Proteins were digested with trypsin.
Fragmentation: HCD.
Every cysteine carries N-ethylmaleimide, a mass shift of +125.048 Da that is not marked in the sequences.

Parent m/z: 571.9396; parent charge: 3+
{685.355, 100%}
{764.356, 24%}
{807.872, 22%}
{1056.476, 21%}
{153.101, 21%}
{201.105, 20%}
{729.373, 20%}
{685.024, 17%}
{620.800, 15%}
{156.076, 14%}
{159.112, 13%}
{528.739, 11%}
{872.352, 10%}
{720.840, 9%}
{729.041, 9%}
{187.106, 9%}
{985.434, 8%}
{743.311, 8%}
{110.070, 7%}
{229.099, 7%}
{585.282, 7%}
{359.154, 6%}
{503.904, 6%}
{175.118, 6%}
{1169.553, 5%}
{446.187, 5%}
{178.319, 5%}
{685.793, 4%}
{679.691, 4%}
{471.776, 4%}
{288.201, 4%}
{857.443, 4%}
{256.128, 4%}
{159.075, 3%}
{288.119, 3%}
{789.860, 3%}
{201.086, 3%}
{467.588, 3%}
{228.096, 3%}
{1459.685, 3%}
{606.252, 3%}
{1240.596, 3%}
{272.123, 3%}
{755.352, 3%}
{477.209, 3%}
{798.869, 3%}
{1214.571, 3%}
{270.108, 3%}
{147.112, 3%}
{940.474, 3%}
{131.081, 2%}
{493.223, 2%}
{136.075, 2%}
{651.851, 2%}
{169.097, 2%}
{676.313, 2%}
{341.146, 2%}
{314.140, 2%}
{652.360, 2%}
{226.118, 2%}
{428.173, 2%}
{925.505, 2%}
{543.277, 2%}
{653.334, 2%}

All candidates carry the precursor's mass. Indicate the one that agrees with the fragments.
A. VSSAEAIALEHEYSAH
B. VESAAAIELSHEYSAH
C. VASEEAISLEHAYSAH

VSSAEAIALEHEYSAH (A). The number of matched b and y ions is 18 for A, 6 for B and 4 for C.

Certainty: confident
Matched peaks:
110.070	imm. H
131.081	SA-CO internal
136.075	imm. Y
156.076	y(1)
159.075	SA internal
159.112	a(2)
169.097	b(2)-H2O
187.106	b(2)
201.086	AE internal
256.128	b(3)-H2O
270.108	SAE-H2O internal
272.123	AEA internal
288.119	SAE internal
359.154	SAEA internal
477.209	y(4)
493.223	y(8)^2+
528.739	y(9)^2+
585.282	y(10)^2+
606.252	y(5)
620.800	y(11)^2+
676.313	y(12)-H2O^2+
720.840	y(13)^2+
729.373	b(8)
743.311	y(6)
755.352	y(14)-H2O^2+
764.356	y(14)^2+
798.869	y(15)-H2O^2+
807.872	y(15)^2+
872.352	y(7)
985.434	y(8)
1056.476	y(9)
1169.553	y(10)
1240.596	y(11)